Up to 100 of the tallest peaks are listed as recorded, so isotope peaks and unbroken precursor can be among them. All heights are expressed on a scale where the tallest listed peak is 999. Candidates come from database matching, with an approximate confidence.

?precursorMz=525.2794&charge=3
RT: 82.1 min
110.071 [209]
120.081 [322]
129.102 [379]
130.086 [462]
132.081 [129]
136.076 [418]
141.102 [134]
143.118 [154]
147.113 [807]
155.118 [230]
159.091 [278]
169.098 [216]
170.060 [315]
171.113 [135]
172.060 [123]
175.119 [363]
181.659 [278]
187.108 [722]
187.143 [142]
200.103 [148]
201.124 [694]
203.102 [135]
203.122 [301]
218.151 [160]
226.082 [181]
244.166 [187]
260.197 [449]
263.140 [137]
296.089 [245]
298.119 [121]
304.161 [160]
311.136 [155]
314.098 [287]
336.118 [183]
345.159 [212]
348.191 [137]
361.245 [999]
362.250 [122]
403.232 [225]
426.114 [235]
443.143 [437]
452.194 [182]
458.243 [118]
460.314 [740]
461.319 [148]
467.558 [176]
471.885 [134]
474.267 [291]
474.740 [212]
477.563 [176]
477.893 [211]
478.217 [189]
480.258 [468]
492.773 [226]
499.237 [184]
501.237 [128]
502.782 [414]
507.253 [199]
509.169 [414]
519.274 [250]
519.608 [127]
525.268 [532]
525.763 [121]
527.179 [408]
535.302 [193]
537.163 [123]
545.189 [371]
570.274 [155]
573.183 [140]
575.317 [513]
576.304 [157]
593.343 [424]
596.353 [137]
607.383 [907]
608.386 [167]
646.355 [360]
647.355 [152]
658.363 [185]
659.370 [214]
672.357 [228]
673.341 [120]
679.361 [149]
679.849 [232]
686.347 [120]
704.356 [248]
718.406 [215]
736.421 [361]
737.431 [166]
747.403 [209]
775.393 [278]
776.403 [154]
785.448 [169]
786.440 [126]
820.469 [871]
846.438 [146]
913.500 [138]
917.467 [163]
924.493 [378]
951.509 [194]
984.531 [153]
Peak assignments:
ion	m/z
y1	175.119
y4	535.302
y5	672.357
y6	785.448
y7	913.500
y8	984.531
y8^2	492.773
b2	200.103
y11-17^2	679.361
b3-17	311.136
precursor-18^3	519.274
imm. H	110.071
imm. Y	136.076
imm. W	159.091
precursor-18^3+i	519.608
First choice: QAQYVAQLHVW[+3.9949]AR (40%)

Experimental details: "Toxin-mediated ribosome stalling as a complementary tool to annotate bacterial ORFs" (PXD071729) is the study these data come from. Origin (species): Mycobacterium tuberculosis H37Rv. Proteolytic enzyme: trypsin. Mass spectrometer: Orbitrap Eclipse.